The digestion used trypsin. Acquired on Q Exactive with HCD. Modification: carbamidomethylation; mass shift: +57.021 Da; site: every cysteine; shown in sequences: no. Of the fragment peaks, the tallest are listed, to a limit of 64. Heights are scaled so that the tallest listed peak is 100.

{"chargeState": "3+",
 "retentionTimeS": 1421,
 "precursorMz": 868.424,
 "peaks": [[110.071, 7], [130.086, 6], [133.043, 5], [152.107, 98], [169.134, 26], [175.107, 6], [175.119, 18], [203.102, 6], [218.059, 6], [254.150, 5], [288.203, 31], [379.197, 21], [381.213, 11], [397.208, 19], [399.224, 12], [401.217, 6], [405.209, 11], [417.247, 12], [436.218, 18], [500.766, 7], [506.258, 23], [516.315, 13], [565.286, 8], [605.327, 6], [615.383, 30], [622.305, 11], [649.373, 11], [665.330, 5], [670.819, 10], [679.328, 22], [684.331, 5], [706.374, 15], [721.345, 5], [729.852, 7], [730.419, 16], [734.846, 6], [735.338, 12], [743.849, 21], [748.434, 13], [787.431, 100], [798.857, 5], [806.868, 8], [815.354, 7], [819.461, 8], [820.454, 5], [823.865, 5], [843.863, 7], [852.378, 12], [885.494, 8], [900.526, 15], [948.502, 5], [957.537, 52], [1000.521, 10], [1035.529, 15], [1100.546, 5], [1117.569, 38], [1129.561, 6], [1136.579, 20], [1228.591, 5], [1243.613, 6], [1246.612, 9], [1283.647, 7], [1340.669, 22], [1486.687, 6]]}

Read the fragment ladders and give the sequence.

Converting the precursor at m/z 868.424 (3+) to neutral mass gives 2602.250 Da.

y series, C-terminal residue first, counted from water plus a proton (19.018):
y1 175.119: +156.101 = R
y2 288.203: +113.084 = L/I
y3 417.247: +129.044 = E
y4 516.315: +99.068 = V
y5 615.383: +99.068 = V
y7 787.431: +172.048 = possibly D + G
y9 957.537: +170.106 = possibly A + V, or G + L/I
y10 1117.569: +160.032 = C(+57.02)
y11 1246.612: +129.043 = E
From the last y ion up to MH+: 1356.65 = a stretch of undetermined residues

Starting from a proton (1.007), the b series reads from the N-terminus:
b2 203.102: +202.095 = possibly A + M, or T + T
b(n) 399.224: +196.122 = possibly P + V
b(n) 649.373: +250.149 = possibly H + L/I
b(n) 748.434: +99.061 = V
b(n) 885.494: +137.060 = H
b(n) 1000.521: +115.027 = D
b(n) 1129.561: +129.040 = E
b(n) 1243.613: +114.052 = N
b(n) 1486.687: +243.074 = possibly D + Q, or E + N

Given the precursor mass, the b ion at 1243.613 and the y ion at 1246.612 break bonds that are 114.04 apart: N

Combined: <gap 202.095><gap 196.122><gap 250.149>VHDENNEC<gap 170.106><gap 172.048>VVELR. These steps give only the mass of each gap. Each L may be isoleucine.

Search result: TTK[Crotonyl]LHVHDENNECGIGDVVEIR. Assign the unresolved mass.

202.095 Da is TT, whose residues add up to 202.095.
196.122 Da is K[Crotonyl], whose residues add up to 196.121.
250.149 Da is LH, whose residues add up to 250.143.
170.106 Da is GI, whose residues add up to 170.106.
172.048 Da is GD, whose residues add up to 172.048.
The peptide's calculated mass is 2602.245 Da.

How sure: 99%
Annotated peaks:
| m/z | ion |
|---|---|
| 110.07 | Imm-H |
| 133.04 | Imm-C(cam) |
| 175.11 | a2 |
| 175.12 | y1 |
| 203.10 | b2 |
| 218.06 | int(CG) |
| 288.20 | y2 |
| 381.21 | b3-H2O |
| 399.22 | b3 |
| 417.25 | y3 |
| 500.77 | b8 2+ |
| 516.32 | y4 |
| 565.29 | b9 2+ |
| 615.38 | y5 |
| 622.31 | b10 2+ |
| 649.37 | b5 |
| 670.82 | b11-NH3 2+ |
| 679.33 | b11 2+ |
| 734.85 | b12-H2O 2+ |
| 735.34 | b12-NH3 2+ |
| 743.85 | b12 2+ |
| 748.43 | b6 |
| 787.43 | y7 |
| 815.35 | b13-NH3 2+ |
| 823.87 | b13 2+ |
| 843.86 | b14-NH3 2+ |
| 852.38 | b14 2+ |
| 885.49 | b7 |
| 957.54 | y9 |
| 1000.52 | b8 |
| 1100.55 | y10-NH3 |
| 1117.57 | y10 |
| 1129.56 | b9 |
| 1228.59 | y11-H2O |
| 1243.61 | b10 |
| 1246.61 | y11 |
| 1486.69 | b12 |